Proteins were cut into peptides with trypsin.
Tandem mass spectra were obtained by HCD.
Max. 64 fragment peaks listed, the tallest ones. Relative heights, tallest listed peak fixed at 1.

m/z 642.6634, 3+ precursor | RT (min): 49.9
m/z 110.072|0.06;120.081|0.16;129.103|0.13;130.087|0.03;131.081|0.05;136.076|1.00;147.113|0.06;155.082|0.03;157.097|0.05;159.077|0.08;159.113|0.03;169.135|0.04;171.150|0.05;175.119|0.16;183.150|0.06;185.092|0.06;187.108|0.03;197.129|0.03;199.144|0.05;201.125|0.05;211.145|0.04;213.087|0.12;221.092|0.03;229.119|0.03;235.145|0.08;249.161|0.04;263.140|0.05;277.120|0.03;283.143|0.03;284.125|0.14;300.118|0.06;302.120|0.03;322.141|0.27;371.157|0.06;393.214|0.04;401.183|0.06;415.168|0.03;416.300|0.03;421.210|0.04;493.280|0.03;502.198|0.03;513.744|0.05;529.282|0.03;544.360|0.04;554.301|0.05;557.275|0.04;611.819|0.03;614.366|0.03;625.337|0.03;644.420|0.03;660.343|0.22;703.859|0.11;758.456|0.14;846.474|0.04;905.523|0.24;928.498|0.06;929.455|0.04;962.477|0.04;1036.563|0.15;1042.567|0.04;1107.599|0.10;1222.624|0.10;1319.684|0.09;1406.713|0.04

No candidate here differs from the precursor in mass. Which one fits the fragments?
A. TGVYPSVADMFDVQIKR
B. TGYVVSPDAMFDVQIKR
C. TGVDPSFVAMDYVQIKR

The peptide is TGYVVSPDAMFDVQIKR (B).

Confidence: 99%
Fragment annotation:
imm. F: 120.081
a2: 131.081
imm. Y: 136.076
internal-SP-CO: 157.097
b2: 159.077
internal-VS-CO: 159.113
internal-VV-CO: 171.150
y1: 175.119
internal-SP: 185.092
internal-VS: 187.108
internal-VV: 199.144
internal-PD: 213.087
internal-GY: 221.092
internal-YV-CO: 235.145
internal-YV: 263.140
internal-PDA: 284.125
internal-SPD: 300.118
b3: 322.141
internal-SPDA: 371.157
a4: 393.214
internal-PDAM: 415.168
y3: 416.300
b4: 421.210
y4: 544.360
y9++: 554.301
y10++: 611.819
y11++: 660.343
y12++: 703.859
y6: 758.456
y7: 905.523
y8: 1036.563
y9: 1107.599
y10: 1222.624
y11: 1319.684
y12: 1406.713